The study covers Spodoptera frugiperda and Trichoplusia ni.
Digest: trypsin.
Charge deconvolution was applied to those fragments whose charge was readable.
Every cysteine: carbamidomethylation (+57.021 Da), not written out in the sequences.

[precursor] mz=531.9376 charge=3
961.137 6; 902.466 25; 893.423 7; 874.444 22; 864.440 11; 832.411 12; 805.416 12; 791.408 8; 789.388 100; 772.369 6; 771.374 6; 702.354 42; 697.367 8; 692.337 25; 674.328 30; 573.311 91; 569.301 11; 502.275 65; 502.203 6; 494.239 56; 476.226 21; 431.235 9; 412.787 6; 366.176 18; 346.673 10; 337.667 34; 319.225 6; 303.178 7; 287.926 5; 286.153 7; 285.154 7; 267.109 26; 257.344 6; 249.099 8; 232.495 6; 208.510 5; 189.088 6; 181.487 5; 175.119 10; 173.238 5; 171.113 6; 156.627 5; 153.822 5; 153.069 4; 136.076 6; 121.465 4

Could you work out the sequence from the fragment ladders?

Precursor m/z = 531.9376, charge = 3+, neutral mass = 1592.791 Da.

y-ion ladder, read starting at the C-terminus, from H2O plus a proton (19.018):
y1 175.119: +156.101 = R
y2 303.178: +128.059 = Q
y3 431.235: +128.057 = Q
y4 502.275: +71.040 = A
y5 573.311: +71.036 = A
y6 702.354: +129.043 = E
y7 789.388: +87.034 = S
y8 902.466: +113.078 = L/I
Gap from the last y ion to MH+: 691.33 = residues not identified by this step

Here is the b series, read from the N-terminus and starting from a proton (1.007):
b2 267.109: +266.102 = a gap that may be E + H (this step gives no order)
b3 366.176: +99.067 = V
b4 494.239: +128.063 = Q
b6 692.337: +198.098 = a gap that may be P + T (this step gives no order)
b7 805.416: +113.079 = L/I

Partial sequence: <gap 266.102>VQ<gap 198.098>LSEAAQQR. Each L may be isoleucine.

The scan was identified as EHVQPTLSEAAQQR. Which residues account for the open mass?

EH weighs 266.102, for the gap of 266.102.
PT weighs 198.100, for the gap of 198.098.
The whole peptide comes to 1592.791 Da, against 1592.791 measured.

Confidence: 99%
Identified fragments: 175.12 y1, 249.10 b2-18, 267.11 b2, 286.15 y2-17, 303.18 y2, 337.67 b6-18^2, 346.67 b6^2, 366.18 b3, 431.24 y3, 476.23 b4-18, 494.24 b4, 502.28 y4, 573.31 y5, 674.33 b6-18, 692.34 b6, 702.35 y6, 771.37 y7-18, 772.37 y7-17, 789.39 y7, 805.42 b7, 874.44 b8-18, 902.47 y8